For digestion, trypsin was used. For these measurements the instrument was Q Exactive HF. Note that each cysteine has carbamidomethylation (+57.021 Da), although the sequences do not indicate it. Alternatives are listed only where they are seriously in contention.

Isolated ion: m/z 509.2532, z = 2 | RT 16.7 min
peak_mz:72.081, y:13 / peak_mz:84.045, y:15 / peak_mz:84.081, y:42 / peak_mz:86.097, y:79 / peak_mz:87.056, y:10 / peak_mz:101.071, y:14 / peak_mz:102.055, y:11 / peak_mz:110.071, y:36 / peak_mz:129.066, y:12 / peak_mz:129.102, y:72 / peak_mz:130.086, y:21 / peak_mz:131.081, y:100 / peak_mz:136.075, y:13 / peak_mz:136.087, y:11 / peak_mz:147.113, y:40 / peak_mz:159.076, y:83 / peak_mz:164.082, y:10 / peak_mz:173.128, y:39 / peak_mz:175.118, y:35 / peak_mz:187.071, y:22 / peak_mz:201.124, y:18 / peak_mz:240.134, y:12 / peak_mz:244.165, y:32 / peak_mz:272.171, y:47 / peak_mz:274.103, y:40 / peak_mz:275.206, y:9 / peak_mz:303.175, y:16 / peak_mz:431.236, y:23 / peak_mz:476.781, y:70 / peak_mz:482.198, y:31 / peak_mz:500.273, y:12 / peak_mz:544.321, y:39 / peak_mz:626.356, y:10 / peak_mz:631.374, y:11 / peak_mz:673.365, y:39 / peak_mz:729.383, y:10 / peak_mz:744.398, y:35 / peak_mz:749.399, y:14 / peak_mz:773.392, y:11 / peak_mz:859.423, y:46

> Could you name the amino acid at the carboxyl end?
R = arginine.

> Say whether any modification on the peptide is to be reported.
No.

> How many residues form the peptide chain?
It contains 9 residues.

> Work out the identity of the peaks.
y1+ +R = 175.118, y2+ +Q = 303.175, y3+ +Q = 431.236, y4+ +L = 544.321, y5+ +E = 673.365, y6+ +A = 744.398, y7+ +D = 859.423, b2+ +SA = 159.076, b3+ +D = 274.103, a2+ = 131.081, int AD = 187.071, immonium E-H2O = 84.045, immonium L/I = 86.097, immonium Q = 101.071, immonium E = 102.055

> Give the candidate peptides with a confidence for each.
SADAELQQR
Est. probability: 99%

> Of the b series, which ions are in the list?
b2 and b3.

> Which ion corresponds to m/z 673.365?
At m/z 673.365: y5+, corresponding to the last 5 residues (ELQQR), charge 1+.